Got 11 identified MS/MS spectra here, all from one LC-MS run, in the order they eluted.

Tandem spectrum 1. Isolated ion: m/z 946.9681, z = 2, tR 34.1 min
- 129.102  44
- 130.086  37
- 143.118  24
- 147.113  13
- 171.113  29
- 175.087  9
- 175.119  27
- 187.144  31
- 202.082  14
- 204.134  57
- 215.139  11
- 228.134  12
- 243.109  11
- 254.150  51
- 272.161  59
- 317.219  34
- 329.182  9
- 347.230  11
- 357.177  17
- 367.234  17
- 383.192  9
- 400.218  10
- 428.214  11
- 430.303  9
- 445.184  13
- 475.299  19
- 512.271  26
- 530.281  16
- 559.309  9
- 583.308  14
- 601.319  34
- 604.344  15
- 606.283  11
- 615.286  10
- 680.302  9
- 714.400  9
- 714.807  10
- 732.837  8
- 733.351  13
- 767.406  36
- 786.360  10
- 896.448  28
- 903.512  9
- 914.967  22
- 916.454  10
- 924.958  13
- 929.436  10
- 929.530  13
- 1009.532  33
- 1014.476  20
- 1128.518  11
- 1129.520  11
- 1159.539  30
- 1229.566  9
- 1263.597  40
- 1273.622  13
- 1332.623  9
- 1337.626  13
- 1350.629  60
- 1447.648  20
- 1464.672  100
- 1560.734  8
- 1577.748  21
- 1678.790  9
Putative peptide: AAEGVKDDLDNTM(ox)SLLGK, probability 99%
Cleavages seen: 10 of 17
Species: Prevotella intermedia
Order not fixed by the main ion series: A1-V5, L9-D10, M13-S14
Fragment annotation:
129.10: y1-18
130.09: y1-17
147.11: y1
204.13: y2
317.22: y3
357.18: internal AEGV
400.22: a5
428.21: b5
430.30: y4
606.28: b12-18(2+)
615.29: b12(2+)
786.36: b8
914.97: parent-64(2+)
1014.48: b10
1128.52: b11
1129.52: b11 isotope
1229.57: b12
1273.62: y12-64
1337.63: y12

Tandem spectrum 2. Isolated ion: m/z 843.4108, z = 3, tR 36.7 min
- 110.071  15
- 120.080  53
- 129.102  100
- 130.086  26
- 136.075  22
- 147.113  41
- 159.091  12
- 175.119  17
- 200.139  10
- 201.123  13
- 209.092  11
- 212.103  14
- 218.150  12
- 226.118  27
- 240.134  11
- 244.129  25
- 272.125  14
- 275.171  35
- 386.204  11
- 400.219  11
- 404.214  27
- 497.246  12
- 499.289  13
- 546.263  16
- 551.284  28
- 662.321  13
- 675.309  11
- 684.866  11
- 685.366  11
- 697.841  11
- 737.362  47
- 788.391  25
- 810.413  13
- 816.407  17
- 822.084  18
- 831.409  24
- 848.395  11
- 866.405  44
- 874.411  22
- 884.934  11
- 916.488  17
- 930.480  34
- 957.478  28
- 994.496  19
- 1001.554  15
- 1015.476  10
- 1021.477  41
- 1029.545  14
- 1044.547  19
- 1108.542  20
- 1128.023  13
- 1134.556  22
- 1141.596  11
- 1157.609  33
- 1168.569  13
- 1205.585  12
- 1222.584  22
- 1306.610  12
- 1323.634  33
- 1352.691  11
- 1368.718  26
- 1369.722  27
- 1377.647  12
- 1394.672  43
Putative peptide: KDGVVNM(ox)GGFIATNNKEWFEGAK, probability 99%
Cleavages seen: 18 of 22
Order not fixed by the main ion series: K1-D2, G3-V4, N6-M7
Fragment annotation:
120.08: immonium F
129.10: y1-18
130.09: y1-17
147.11: y1
159.09: immonium W
200.14: y2-18
201.12: y2-17
218.15: y2
226.12: b2-18
244.13: b2
272.13: internal DGV
275.17: y3
386.20: y4-18
400.22: b4
404.21: y4
499.29: b5
546.26: y9-17(2+)
551.28: y5
662.32: y11(2+)
697.84: y12(2+)
737.36: y6
810.41: b9-64
822.08: parent-64(3+)
848.40: y7-18
866.41: y7
874.41: b9
884.93: y16(2+)
957.48: b10-64
994.50: y8
1015.48: y18(2+)
1021.48: b10
1108.54: y9
1134.56: b11
1141.60: b12-64
1222.58: y10
1306.61: y11-17
1323.63: y11
1377.65: y12-17
1394.67: y12
Likely co-fragmented peptide: NRIDQFGVVQPNIQKLEGQEGR (3+), giving y1 175.12, y6 675.31, y7 788.39, b7 831.41, y8 916.49, b8 930.48, b9 1029.55, y9 1044.55, b10 1157.61, y12 1368.72

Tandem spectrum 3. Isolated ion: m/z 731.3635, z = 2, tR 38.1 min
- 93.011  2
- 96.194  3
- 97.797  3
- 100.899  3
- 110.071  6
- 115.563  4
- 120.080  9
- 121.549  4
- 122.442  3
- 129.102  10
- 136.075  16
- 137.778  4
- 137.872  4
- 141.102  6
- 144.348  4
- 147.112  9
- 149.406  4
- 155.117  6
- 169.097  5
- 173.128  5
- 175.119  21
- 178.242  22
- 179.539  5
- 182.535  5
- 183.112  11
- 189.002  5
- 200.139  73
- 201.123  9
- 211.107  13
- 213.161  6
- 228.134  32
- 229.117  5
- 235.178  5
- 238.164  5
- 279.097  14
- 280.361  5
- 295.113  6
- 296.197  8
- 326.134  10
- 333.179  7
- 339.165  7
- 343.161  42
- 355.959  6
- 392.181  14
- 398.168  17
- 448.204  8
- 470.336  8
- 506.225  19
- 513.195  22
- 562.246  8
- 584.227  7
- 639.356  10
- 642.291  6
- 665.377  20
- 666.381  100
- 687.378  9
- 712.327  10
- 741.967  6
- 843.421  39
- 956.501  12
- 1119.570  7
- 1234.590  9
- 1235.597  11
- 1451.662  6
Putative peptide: NIDYIIPANDDAK, probability 99%
Cleavages seen: 8 of 12
Species: Prevotella intermedia
Order not fixed by the main ion series: N1-I2, I6-A8, D11-A12
Fragment annotation:
129.10: y1-18
136.08: immonium Y
141.10: internal PA-28
147.11: y1
169.10: internal PA
200.14: a2
201.12: y2-17
211.11: b2-17
228.13: b2
229.12: internal ID
279.10: internal DY
326.13: b3-17
333.18: y3
343.16: b3
392.18: internal IDY
398.17: internal PAND
448.20: y4
506.23: b4
513.20: internal PANDD
562.25: y5
584.23: internal PANDDA
712.33: y7-18
843.42: y8
956.50: y9
1119.57: y10
1234.59: y11
1235.60: y11 isotope

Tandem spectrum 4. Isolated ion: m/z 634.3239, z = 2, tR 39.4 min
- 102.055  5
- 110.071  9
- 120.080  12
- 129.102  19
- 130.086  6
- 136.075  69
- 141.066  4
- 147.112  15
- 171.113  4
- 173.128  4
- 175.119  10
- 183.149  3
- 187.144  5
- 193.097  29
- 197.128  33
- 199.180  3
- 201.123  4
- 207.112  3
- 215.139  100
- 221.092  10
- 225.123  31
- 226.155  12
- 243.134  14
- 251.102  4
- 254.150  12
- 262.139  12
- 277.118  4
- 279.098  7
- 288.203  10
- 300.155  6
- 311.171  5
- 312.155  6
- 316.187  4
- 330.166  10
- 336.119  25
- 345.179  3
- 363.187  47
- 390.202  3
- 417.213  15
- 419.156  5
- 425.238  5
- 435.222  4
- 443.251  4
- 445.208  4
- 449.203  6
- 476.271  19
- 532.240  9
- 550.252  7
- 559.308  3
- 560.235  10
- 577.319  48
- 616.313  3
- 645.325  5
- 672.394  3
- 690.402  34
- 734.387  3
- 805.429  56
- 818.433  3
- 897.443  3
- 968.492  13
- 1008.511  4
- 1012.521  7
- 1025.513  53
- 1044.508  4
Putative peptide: ELGYDITITDK, probability 99%
Cleavages seen: 9 of 10
Order not fixed by the main ion series: E1-L2
Fragment annotation:
102.06: a1
129.10: y1-18
130.09: y1-17
136.08: immonium Y
147.11: y1
171.11: internal LG
193.10: internal GY-28
215.14: a2
221.09: internal GY
225.12: b2-18
243.13: b2
251.10: internal YD-28
262.14: y2
279.10: internal YD
300.16: b3
312.16: internal DIT-18
316.19: internal TIT
330.17: internal DIT
336.12: internal GYD
345.18: y3-18
363.19: y3
443.25: internal DITI
445.21: b4-18
449.20: internal LGYD
476.27: y4
559.31: y5-18
560.24: b5-18
577.32: y5
672.39: y6-18
690.40: y6
805.43: y7
968.49: y8
1025.51: y9

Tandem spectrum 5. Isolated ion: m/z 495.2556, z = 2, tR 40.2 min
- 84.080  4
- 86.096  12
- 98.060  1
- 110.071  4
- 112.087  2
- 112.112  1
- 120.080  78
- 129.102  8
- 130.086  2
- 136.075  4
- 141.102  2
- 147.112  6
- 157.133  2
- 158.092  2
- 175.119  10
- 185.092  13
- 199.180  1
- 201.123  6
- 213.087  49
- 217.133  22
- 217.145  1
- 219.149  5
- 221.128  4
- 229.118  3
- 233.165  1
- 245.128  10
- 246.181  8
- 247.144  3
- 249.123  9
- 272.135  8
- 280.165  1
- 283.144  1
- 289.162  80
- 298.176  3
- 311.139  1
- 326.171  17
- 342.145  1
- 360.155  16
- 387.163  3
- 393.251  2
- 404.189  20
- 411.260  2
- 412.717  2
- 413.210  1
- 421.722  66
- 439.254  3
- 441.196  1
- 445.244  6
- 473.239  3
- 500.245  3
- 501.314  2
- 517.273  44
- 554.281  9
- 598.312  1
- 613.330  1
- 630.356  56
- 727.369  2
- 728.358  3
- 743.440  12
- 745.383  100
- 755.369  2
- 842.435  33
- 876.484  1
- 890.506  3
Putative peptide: FPDILDNR, probability 99%
Cleavages seen: 7 of 7
Species: Prevotella intermedia
Order not fixed by the main ion series: none
Fragment annotation:
86.10: immonium L/I
112.09: immonium R-17
120.08: immonium F
158.09: y1-17
175.12: y1
185.09: internal PD-28
201.12: internal DI-28
213.09: internal PD
217.13: a2
229.12: internal DI
245.13: b2
272.14: y2-17
289.16: y2
326.17: internal PDI
342.15: b3-18
360.16: b3
387.16: y3-17
404.19: y3
412.72: y7-18(2+)
413.21: y7-17(2+)
421.72: y7(2+)
439.25: internal PDIL
445.24: a4
473.24: b4
500.25: y4-17
517.27: y4
554.28: internal PDILD
613.33: y5-17
630.36: y5
727.37: y6-18
728.36: y6-17
745.38: y6
842.44: y7

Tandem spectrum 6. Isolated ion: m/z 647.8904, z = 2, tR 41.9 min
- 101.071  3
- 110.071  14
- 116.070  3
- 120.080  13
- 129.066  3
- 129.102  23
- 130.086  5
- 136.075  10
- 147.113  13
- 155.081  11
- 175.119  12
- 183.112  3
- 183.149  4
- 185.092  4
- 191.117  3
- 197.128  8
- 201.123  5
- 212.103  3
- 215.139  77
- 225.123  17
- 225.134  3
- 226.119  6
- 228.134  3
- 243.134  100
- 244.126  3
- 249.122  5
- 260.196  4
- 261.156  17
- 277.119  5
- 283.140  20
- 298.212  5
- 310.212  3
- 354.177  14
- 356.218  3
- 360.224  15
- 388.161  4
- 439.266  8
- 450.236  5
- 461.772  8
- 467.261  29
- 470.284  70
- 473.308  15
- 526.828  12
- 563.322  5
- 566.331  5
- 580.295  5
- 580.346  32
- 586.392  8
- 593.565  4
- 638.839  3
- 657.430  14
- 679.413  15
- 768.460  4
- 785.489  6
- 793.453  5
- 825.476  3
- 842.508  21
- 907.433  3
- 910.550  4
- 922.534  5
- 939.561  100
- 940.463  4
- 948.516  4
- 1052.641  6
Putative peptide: ELLPGQALIVNK, probability 99%
Cleavages seen: 10 of 11
Order not fixed by the main ion series: E1-L2
Fragment annotation:
101.07: immonium Q
129.10: y1-18
130.09: y1-17
147.11: y1
155.08: internal PG
215.14: a2
225.12: b2-18
243.13: b2
244.13: y2-17
261.16: y2
283.14: internal PGQ
298.21: internal ALI
354.18: internal PGQA
356.22: b3
360.22: y3
461.77: y9-17(2+)
467.26: internal PGQAL
470.28: y9(2+)
473.31: y4
526.83: y10(2+)
580.35: internal PGQALI
586.39: y5
657.43: y6
768.46: y7-17
785.49: y7
825.48: y8-17
842.51: y8
922.53: y9-17
939.56: y9
1052.64: y10

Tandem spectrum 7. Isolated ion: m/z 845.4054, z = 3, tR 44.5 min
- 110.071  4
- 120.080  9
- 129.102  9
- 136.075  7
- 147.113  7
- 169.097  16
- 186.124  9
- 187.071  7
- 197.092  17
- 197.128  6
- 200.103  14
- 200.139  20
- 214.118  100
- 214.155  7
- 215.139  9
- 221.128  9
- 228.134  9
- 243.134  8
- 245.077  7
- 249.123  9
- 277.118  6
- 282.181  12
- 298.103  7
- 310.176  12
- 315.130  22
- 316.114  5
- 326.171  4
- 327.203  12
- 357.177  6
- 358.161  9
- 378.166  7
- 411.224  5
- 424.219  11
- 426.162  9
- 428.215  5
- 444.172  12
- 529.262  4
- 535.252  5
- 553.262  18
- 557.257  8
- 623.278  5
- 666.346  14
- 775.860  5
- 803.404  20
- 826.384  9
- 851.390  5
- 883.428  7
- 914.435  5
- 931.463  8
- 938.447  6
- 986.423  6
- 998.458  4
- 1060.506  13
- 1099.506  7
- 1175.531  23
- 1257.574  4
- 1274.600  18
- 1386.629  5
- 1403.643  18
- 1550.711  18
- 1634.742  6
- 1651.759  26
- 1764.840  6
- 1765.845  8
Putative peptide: VNIEDAQITFEVDEQHIENYK, probability 99%
Cleavages seen: 16 of 20
Species: Prevotella intermedia
Order not fixed by the main ion series: V1-N2, E4-Q7
Fragment annotation:
110.07: immonium H
120.08: immonium F
129.10: y1-18
136.08: immonium Y
147.11: y1
186.12: a2
187.07: internal DA
197.09: b2-17
197.13: internal IT-18
200.10: internal AQ
200.14: internal NI-28
214.12: b2
215.14: internal IT
221.13: internal TF-28
228.13: internal NI
243.13: internal IE
245.08: internal ED
249.12: internal TF
277.12: internal FE
298.10: internal EDA-18
310.18: y2
315.13: internal DAQ
316.11: internal EDA
327.20: b3
357.18: internal NIE
358.16: internal IED
378.17: internal TFE
424.22: y3
428.22: internal DAQI
444.17: internal EDAQ
535.25: y4-18
553.26: y4
666.35: y5
775.86: y12(2+)
803.40: y6
826.38: y13(2+)
914.44: y7-17
931.46: y7
938.45: y15-17(2+)
1060.51: y8
1175.53: y9
1257.57: y10-17
1274.60: y10
1386.63: y11-17
1403.64: y11
1550.71: y12
1634.74: y13-17
1651.76: y13
1764.84: y14
1765.85: y14 isotope

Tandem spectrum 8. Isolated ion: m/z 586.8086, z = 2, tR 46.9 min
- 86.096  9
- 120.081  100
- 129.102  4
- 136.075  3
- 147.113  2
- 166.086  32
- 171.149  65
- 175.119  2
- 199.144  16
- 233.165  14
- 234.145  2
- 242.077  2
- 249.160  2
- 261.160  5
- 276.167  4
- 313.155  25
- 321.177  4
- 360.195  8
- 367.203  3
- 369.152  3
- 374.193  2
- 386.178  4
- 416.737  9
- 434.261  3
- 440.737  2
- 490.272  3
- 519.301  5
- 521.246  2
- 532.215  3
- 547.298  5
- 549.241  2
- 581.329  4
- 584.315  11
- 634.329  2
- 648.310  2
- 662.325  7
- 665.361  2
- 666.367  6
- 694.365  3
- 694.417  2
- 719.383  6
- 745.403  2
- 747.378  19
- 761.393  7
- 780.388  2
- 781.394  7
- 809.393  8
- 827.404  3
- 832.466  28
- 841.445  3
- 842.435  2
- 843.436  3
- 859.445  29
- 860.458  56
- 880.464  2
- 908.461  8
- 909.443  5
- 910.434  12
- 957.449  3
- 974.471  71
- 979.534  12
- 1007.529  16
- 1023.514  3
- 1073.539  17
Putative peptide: VVDNRYLFF, probability 99%
Cleavages seen: 8 of 8
Order not fixed by the main ion series: none
Fragment annotation:
86.10: immonium L/I
120.08: immonium F
136.08: immonium Y
166.09: y1
171.15: a2
199.14: b2
233.17: internal LF-28
261.16: internal LF
313.16: y2
374.19: b6(2+)
386.18: internal DNR
547.30: internal NRYL
549.24: internal DNRY
584.32: b5
719.38: a6
745.40: y5
747.38: b6
832.47: a7
843.44: b7-17
859.45: y6
860.46: b7
957.45: y7-17
974.47: y7
979.53: a8
1007.53: b8
1073.54: y8

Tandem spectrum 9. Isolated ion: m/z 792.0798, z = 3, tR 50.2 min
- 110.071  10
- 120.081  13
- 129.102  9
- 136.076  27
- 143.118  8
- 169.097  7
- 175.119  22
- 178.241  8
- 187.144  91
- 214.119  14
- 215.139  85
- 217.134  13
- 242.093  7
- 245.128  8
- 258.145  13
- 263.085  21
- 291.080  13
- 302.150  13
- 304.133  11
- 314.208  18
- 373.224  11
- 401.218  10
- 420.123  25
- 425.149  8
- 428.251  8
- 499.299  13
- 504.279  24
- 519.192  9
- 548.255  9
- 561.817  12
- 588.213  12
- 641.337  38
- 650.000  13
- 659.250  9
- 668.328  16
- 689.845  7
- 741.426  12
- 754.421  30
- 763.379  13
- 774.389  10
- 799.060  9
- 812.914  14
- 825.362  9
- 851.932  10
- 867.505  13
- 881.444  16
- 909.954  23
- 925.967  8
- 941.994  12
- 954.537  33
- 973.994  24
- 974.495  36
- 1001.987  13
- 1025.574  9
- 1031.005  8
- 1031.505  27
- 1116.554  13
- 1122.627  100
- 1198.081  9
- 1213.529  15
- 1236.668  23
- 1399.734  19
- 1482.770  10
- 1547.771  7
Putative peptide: TLVNPFGVM(ox)YNPASILHTVER, probability 99%
Cleavages seen: 14 of 20
Order not fixed by the main ion series: T1-L2, P5-F6, G7-M9, T18-E20
Fragment annotation:
110.07: immonium H
120.08: immonium F
136.08: immonium Y
169.10: internal PA
175.12: y1
187.14: a2
214.12: internal VN
215.14: b2
217.13: internal PF-28
245.13: internal PF
302.15: internal PFG
304.13: internal GVM(ox)
314.21: b3
401.22: internal PFGV
425.15: internal M(ox)YN
428.25: b4
504.28: y4
548.26: internal PFGVM(ox)
561.82: y10(2+)
641.34: y5
754.42: y6
851.93: y15(2+)
867.51: y7
941.99: y17-64(2+)
954.54: y8
973.99: y17(2+)
974.50: y17(2+) isotope
1025.57: y9
1122.63: y10
1236.67: y11
1399.73: y12
1482.77: y13-64

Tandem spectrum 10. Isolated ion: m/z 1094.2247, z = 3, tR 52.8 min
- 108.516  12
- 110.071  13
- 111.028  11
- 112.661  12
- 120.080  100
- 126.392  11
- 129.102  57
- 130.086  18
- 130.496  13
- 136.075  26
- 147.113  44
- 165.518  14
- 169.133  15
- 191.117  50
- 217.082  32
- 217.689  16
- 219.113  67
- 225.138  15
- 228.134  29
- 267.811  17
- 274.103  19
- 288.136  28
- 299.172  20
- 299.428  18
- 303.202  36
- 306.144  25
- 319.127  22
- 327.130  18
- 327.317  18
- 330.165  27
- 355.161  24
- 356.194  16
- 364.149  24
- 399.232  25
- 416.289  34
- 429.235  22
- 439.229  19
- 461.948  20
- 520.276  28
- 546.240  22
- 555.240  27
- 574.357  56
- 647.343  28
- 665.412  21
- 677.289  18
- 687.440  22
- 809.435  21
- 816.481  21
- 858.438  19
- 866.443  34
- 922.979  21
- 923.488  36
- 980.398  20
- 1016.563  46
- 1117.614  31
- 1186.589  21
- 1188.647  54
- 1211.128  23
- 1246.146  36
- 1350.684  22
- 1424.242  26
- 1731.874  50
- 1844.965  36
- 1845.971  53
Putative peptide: FASEGANIAFTDLVIDENGKATEAEISALGVK, probability 90%
Cleavages seen: 15 of 31
Species: Prevotella intermedia
Order not fixed by the main ion series: F1-A2, E4-N7, A9-V14, D16-K20, E23-A24, S27-A28, G30-V31
Fragment annotation:
120.08: immonium F
129.10: y1-18
130.09: y1-17
147.11: y1
191.12: a2
217.08: internal SE
219.11: b2
228.13: internal NI
274.10: internal SEG
288.14: b3-18
299.17: internal ANI
303.20: y3
306.14: b3
330.17: internal TDL
356.19: internal GANI
364.15: internal FTD
416.29: y4
429.24: internal TDLV
574.36: y6
677.29: b7
687.44: y7
816.48: y8
866.44: y17(2+)
922.98: y18(2+)
923.49: y18(2+) isotope
1016.56: y10
1117.61: y11
1188.65: y12
1246.15: y24(2+)
1731.87: y17
1844.97: y18
1845.97: y18 isotope

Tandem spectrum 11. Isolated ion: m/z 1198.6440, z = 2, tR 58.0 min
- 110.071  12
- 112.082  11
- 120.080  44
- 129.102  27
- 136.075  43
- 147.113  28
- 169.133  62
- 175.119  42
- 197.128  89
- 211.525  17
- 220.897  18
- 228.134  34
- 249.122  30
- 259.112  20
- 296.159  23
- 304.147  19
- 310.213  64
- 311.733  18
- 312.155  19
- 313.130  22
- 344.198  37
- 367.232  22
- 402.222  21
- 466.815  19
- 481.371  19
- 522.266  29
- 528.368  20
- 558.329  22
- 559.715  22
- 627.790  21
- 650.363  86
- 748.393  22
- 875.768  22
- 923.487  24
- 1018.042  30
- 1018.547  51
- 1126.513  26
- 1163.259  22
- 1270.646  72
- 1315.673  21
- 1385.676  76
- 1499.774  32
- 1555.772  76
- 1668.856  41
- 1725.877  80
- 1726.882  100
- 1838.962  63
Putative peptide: FTLPVIGLGIDASALYDFREAK, probability 90%
Cleavages seen: 10 of 21
Order not fixed by the main ion series: F1-T2, P4-V5, G9-I10, A12-D17, F18-A21
Fragment annotation:
120.08: immonium F
129.10: y1-18
136.08: immonium Y
147.11: y1
169.13: internal PV-28
197.13: internal PV
228.13: internal GLG
249.12: b2
310.21: internal LPV
344.20: b3-18
367.23: internal PVIG
558.33: b5
650.36: y5
1018.04: y19(2+)
1018.55: y19(2+) isotope
1270.65: y11
1385.68: y12
1555.77: y14
1668.86: y15
1725.88: y16
1726.88: y16 isotope
1838.96: y17

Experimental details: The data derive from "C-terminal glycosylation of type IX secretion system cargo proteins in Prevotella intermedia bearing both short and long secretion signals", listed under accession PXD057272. Organism of origin: Prevotella intermedia ATCC 25611 = DSM 20706. Conditions of this sample: strain: ATCC 25611; medium: brain-heart infusion and tryptic soy broth with hemin, vitamin K and cysteine; time: 24 h growth. The peptides come from proteins digested with trypsin. Data were collected on Orbitrap Fusion Lumos.